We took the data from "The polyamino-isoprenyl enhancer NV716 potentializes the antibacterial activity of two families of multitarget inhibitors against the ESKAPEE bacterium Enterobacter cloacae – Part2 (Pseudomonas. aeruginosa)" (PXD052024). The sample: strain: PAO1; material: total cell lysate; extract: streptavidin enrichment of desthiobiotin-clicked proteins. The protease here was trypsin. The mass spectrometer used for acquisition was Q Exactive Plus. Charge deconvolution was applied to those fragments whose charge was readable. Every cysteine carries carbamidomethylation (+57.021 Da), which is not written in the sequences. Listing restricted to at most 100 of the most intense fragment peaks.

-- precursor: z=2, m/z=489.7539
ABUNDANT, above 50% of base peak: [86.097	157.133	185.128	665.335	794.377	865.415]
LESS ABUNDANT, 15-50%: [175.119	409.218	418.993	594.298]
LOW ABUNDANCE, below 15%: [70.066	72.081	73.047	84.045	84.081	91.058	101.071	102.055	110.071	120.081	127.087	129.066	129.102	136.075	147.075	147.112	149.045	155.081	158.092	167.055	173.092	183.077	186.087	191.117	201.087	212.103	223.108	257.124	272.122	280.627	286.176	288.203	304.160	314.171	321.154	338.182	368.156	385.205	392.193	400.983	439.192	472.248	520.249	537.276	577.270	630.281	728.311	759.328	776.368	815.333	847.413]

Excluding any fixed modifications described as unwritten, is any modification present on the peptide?
None.

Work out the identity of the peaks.
y1 +R (175.119), y2 +Y (338.182), y3 +A (409.218), y4 +Q (537.276), y5 +G (594.298), y6 +A (665.335), y7 +E (794.377), y8 +A (865.415), b2 +LA (185.128), b3 +E (314.171), b4 +A (385.205), y1-NH3 (158.092), y2-NH3 (321.154), y3-NH3 (392.193), y4-NH3 (520.249), y5-NH3 (577.270), y7-H2O (776.368), a2 (157.133), a3 (286.176), internal-AG (129.066), internal-AE-CO (173.092), internal-AE-H2O (183.077), internal-GQ (186.087), internal-AE (201.087), internal-AGQ (257.124), internal-AEA (272.122), imm. E-H2O (84.045), imm. L/I (86.097), imm. Q (101.071), imm. E (102.055), imm. Y (136.075)

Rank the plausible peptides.
LAEAGQAYR
Match probability: 99%

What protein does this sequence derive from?
Xylulose 5-phosphate 3-epimerase (xpkA, A0A0C6EZM6), residues 667 to 675 (not unique: other genes encoding it, 8).

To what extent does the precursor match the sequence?
The expected m/z is 489.7538, making the error +0.2 ppm.